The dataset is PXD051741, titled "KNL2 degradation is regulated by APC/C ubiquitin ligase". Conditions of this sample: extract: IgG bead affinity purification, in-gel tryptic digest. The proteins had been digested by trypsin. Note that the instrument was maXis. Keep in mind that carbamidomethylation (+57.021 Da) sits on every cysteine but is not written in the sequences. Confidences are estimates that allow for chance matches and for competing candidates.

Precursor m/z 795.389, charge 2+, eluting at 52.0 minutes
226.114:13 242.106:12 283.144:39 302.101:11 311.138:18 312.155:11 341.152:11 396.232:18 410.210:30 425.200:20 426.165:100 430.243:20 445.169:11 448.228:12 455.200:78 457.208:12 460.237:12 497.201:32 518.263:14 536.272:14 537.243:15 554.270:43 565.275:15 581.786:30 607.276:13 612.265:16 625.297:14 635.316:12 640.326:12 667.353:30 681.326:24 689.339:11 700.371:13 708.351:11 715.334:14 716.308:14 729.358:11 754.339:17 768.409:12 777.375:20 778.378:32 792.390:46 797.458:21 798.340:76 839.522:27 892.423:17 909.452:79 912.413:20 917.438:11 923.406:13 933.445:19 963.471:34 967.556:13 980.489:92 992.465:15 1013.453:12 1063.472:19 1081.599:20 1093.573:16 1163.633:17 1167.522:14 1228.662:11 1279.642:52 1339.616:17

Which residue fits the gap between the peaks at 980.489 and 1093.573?
A gap of 113.084 fits leucine or isoleucine (L/I), residue mass 113.084.

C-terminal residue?
H (histidine).

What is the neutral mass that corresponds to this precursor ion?
M = (m/z − 1.00728) × 2 = 1588.763 Da.

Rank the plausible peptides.
FYDALANQLVNQGH
Reliability: 99%

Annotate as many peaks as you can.
a2 at 283.144; b2 at 311.138; y3 at 341.152; b3 at 426.165; y4 at 455.200; b4 at 497.201; y5-17 at 537.243; y5 at 554.270; y12^2 at 640.326; y6 at 667.353; b6 at 681.326; y7-17 at 778.378; y8-17 at 892.423; y8 at 909.452; y9-17 at 963.471; y9 at 980.489; y10 at 1093.573; y12 at 1279.642

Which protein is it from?
Protein transport protein SEC23 B (SEC23B, Q8H0S3), residues 350 to 363 (other genes whose proteins hold it: 1).

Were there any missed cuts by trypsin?
No, none.

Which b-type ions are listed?
b2, b3, b4 and b6.

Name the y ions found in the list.
y3, y4, y5, y6, y8, y9, y10 and y12.